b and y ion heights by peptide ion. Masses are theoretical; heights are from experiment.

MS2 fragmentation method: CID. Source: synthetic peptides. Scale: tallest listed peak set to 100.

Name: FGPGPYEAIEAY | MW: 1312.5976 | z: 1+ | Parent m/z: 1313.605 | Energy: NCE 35
mass/charge Abundance   label
619.287     8           b6
748.330     10          b7
819.367     19          b8
932.451     57          b9
955.441     7           y8
1012.462    1           y9
1061.494    50          b10
1109.515    87          y10
1132.531    100         b11
1166.536    11          y11

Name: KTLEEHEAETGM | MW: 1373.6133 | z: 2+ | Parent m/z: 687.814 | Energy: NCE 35
mass/charge Abundance   label
207.080     2           y2
230.150     1           b2
308.127     16          y3
343.234     5           b3
434.214     4           b7++
437.170     4           y4
452.179     2           y8++
469.733     8           b8++
472.277     9           b4
508.207     7           y5
516.701     5           y9++
534.254     34          b9++
573.243     2           y10++
584.778     100         b10++
601.319     11          b5
613.288     91          b11++
623.766     9           y11++
637.250     7           y6
738.378     24          b6
774.309     19          y7
867.421     30          b7
903.351     15          y8
938.458     28          b8
1032.394    13          y9
1067.500    50          b9
1145.478    10          y10
1168.548    4           b10
1225.570    3           b11
1246.526    19          y11

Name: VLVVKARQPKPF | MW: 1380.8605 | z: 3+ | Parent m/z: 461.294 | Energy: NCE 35
mass/charge Abundance   label
166.086     4           y1
213.160     13          b2
263.139     10          y2
312.228     4           b3
383.769     13          b7++
411.297     5           b4
422.245     10          y7++
447.798     4           b8++
486.293     11          y8++
488.287     1           y4
535.827     24          y9++
560.372     14          b10++
585.361     100         y10++
608.898     8           b11++
610.429     1           b6
641.903     13          y11++

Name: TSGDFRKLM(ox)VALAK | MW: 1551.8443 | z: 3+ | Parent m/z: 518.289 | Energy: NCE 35
mass/charge Abundance   label
147.113     1           y1
189.087     9           b2
201.639     4           y4++
218.150     5           y2
331.234     4           y3
361.135     11          b4
381.233     5           y7++
396.704     2           b7++
402.271     5           y4
445.281     4           y8++
453.246     9           b8++
501.340     13          y5
508.204     7           b5
523.331     4           y9++
526.763     2           b9++
576.298     5           b10++
596.865     54          y10++
611.816     9           b11++
648.375     11          y6
654.379     33          y11++
664.305     5           b6
668.358     18          b12++
682.890     100         y12++
703.877     29          b13++
726.406     71          y13++
761.459     4           y7
792.400     5           b7
889.554     2           y8
905.484     2           b8

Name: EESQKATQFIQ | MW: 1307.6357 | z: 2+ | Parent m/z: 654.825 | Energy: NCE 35
mass/charge Abundance   label
259.092     4           b2
260.160     17          y2
407.229     38          y3
451.714     2           b8++
474.183     8           b4
482.267     2           y8++
525.783     38          y9++
535.287     23          y4
581.791     100         b10++
590.304     98          y10++
602.278     15          b5
636.335     71          y5
673.315     12          b6
707.372     12          y6
774.363     19          b7
835.467     12          y7
902.421     52          b8
963.526     2           y8
1049.490    31          b9
1050.558    27          y9
1162.574    90          b10

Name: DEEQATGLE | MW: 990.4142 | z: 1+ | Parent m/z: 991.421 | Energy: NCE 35
mass/charge Abundance   label
419.214     2           y4
490.251     3           y5
502.178     2           b4
573.215     11          b5
618.309     4           y6
674.263     17          b6
731.284     9           b7
747.352     3           y7
844.368     100         b8

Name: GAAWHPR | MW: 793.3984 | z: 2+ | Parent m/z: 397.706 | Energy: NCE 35
mass/charge Abundance   label
129.066     13          b2
175.119     6           y1
200.103     9           b3
272.172     57          y2
298.159     77          y4++
333.677     100         y5++
369.196     23          y6++
386.182     17          b4
409.231     76          y3
523.241     38          b5
595.310     30          y4
620.294     3           b6
666.347     19          y5

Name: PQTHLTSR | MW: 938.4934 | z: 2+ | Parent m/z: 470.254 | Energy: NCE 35
mass/charge Abundance   label
175.119     3           y1
226.119     34          b2
262.151     4           y2
307.174     3           y5++
327.166     21          b3
339.682     1           b6++
357.698     7           y6++
363.199     21          y3
383.198     3           b7++
421.728     15          y7++
464.225     63          b4
476.283     17          y4
577.309     10          b5
613.342     34          y5
678.357     3           b6
714.389     100         y6
765.389     2           b7
842.448     7           y7

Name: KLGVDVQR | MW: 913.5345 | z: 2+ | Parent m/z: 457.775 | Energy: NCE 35
mass/charge Abundance   label
175.119     4           y1
242.186     8           b2
303.178     2           y2
370.719     2           b7++
393.727     3           y7++
398.276     4           b4
402.246     29          y3
513.303     17          b5
517.273     19          y4
612.372     2           b6
616.341     5           y5
673.363     100         y6
740.430     3           b7
786.447     81          y7

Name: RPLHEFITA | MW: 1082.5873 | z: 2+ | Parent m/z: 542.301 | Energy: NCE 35
mass/charge Abundance   label
191.103     17          y2
254.161     6           b2
304.187     3           y3
317.177     4           b5++
367.245     3           b3
390.711     61          b6++
447.253     100         b7++
451.255     2           y4
464.250     2           y8++
497.777     98          b8++
504.304     10          b4
580.298     2           y5
633.347     14          b5
717.357     4           y6
780.415     23          b6
830.441     3           y7
893.499     50          b7